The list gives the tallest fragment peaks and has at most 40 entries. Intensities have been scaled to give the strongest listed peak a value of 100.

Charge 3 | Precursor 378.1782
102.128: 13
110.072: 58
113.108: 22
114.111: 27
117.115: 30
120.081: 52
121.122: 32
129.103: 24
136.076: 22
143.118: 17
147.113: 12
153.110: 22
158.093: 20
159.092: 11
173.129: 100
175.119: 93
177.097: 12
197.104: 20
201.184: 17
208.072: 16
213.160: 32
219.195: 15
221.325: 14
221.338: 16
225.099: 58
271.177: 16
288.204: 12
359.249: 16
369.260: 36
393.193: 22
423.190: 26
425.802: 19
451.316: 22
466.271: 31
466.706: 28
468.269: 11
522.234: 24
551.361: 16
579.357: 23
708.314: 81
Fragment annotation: y_1 +R (175.119); y_3 +MS (393.193); y_4 +E (522.234); y_5 +W (708.314); y_6++ +H (423.190); y_7++ +S (466.706); y_1-NH3 (158.093); a_2 (173.129); int SH-CO (197.104); int SH (225.099); imm(H) (110.072); imm(W) (159.092)
What it could be:
1. SLSHWEMSR: very strong, 99%
Modifications: none; Molecular formula: C48H73N15O15S; Calculated monoisotopic mass: 1131.5131 Da; Cleavages seen: 6 of 8; Neutral mass: 1131.513 Da; Order taken from the database: S1-L2, M7-S8

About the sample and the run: In terms of species, the sample is from Homo sapiens. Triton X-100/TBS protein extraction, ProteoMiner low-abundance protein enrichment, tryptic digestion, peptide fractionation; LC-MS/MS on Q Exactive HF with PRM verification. Conditions of this sample: material: kidney tissue; method: LC-MS/MS, Q Exactive HF. Protease: trypsin. Fragmentation by HCD.